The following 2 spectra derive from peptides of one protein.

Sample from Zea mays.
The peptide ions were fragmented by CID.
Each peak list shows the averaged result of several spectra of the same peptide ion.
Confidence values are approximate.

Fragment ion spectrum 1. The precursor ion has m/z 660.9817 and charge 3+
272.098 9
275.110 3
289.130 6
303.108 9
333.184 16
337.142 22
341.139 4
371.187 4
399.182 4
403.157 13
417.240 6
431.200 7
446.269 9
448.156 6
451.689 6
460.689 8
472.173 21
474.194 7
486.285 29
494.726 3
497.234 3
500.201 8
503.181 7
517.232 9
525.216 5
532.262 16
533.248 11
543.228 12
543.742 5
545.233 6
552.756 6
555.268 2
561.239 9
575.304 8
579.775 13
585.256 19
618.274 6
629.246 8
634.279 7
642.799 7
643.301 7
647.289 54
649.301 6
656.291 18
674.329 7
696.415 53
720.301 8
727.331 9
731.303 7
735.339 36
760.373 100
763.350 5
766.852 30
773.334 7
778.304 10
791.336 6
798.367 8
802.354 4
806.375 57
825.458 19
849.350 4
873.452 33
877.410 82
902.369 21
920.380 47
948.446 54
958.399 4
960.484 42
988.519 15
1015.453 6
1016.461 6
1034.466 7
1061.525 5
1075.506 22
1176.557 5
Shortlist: {"AAC[Carbamidomethyl]KW[Oxidation]SAELAAAC[Carbamidomethyl]EIWK": 0.99}
Peak annotations: a3 (275.110), b3 (303.108), y2 (333.184), C[Carbamidomethyl]EI internal (403.157), b4 (431.200), y3 (446.269), b8-18^2+ (451.689), b8^2+ (460.689), AC[Carbamidomethyl]EI internal (474.194), b9^2+ (517.232), b10-18^2+ (543.742), b10^2+ (552.756), y4 (575.304), b6 (720.301), y5 (735.339), a7 (763.350), y13-18^2+ (766.852), b7-18 (773.334), b7 (791.336), y6 (806.375), y7 (877.410), b8-18 (902.369), b8 (920.380), y8 (948.446), b9-18 (1015.453), b9-18 13C (1016.461), y9 (1061.525)

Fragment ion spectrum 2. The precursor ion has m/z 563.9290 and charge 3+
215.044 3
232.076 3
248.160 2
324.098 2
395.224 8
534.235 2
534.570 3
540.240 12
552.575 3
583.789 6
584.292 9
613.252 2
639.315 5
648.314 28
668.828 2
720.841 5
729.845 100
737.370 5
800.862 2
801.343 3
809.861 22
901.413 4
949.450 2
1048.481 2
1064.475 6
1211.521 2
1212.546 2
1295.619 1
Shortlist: {"AC[Carbamidomethyl]YEC[Carbamidomethyl]LRGGLDFTK": 0.99}
Peak annotations: b2 (232.076), y2 (248.160), C[Carbamidomethyl]Y internal (324.098), y3 (395.224), y13^3+ (540.240), y10^2+ (583.789), y11-18^2+ (639.315), y11^2+ (648.314), y12-18^2+ (720.841), y12^2+ (729.845), y7 (737.370), y13-18^2+ (800.862), y13-17^2+ (801.343), y13^2+ (809.861), y11 (1295.619)

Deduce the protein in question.
Ribulose bisphosphate carboxylase large chain (rbcL, P00874).

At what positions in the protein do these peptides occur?
ACYECLRGGLDFTK (188-201), AACKWSAELAAACEIWK (447-463).

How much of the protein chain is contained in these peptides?
That is 31 of 476 residues, so 7%.